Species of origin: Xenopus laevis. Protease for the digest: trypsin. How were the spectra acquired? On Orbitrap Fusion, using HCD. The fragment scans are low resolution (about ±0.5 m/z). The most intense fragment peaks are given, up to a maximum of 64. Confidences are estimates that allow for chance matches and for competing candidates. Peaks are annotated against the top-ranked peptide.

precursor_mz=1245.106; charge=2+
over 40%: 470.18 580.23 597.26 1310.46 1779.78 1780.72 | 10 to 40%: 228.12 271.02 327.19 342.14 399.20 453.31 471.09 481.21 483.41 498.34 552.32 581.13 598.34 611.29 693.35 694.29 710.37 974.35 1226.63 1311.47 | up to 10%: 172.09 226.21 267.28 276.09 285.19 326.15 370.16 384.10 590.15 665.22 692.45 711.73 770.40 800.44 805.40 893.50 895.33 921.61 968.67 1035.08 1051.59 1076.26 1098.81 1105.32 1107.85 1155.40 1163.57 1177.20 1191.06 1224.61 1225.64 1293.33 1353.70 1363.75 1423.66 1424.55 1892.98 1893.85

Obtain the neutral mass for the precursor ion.
The m/z less the proton mass (1.00728), all multiplied by 2, is 2488.197 Da.

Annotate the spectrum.
276.09,y2
470.18,y4
800.44,y7
974.35,y9
1224.61,y11
1353.70,y12
1779.78,y16
1892.98,y17
172.09,b2
271.02,b3
399.20,b4
498.34,b5
597.26,b6
710.37,b7
481.21,b5-NH3
580.23,b6-NH3
692.45,b7-H2O
693.35,b7-NH3
471.09,y4 13C
581.13,b6-NH3 13C
598.34,b6 13C
694.29,b7-NH3 13C
1780.72,y16 13C
1893.85,y17 13C

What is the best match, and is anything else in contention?
* GNVQVVIPDLTESYSSSQDPPEK	98%

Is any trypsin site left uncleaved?
Zero.

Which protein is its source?
E1 ubiquitin-activating enzyme (uba1.L, Q6P285), residues 607 to 629 (other genes whose proteins hold it: 2).

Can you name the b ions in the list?
b2, b3, b4, b5, b6 and b7.